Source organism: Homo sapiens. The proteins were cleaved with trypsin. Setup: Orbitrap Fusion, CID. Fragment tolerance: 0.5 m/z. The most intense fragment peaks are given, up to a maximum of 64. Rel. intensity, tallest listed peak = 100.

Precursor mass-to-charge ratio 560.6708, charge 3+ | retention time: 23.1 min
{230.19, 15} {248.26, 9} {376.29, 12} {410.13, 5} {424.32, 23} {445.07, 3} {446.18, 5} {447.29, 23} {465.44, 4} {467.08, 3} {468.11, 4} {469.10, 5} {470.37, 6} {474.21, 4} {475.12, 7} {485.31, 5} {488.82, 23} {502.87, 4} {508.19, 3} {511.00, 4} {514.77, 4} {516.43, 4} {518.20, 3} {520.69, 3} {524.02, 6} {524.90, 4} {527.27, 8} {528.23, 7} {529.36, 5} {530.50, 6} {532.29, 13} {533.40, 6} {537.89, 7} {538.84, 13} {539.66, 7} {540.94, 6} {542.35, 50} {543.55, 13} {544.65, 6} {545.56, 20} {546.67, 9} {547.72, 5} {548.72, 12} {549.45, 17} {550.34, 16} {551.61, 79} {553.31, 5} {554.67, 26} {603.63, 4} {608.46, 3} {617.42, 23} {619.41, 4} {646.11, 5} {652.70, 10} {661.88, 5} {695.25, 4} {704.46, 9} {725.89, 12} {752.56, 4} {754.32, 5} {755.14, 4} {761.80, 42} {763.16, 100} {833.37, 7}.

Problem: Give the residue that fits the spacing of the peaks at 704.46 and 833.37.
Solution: The distance between the peaks is 128.91, which fits the residue mass of glutamate (E), 129.04.

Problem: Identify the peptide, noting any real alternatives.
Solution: [TMT6plex]-K[TMT6plex]MEESK[Acetyl]AK[TMT6plex]
How sure: almost certain, 99%
Could also be: none

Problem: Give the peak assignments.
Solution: y1 = 376.29, b3^2 = 424.32, y2 = 447.29, b4^2 = 488.82, b5^2 = 532.29, precursor-18^3 = 554.67, y3 or b6^2 = 617.42, b7^2 = 652.70, y4 = 704.46, y5 = 833.37

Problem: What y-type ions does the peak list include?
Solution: y1, y2, y4 and y5.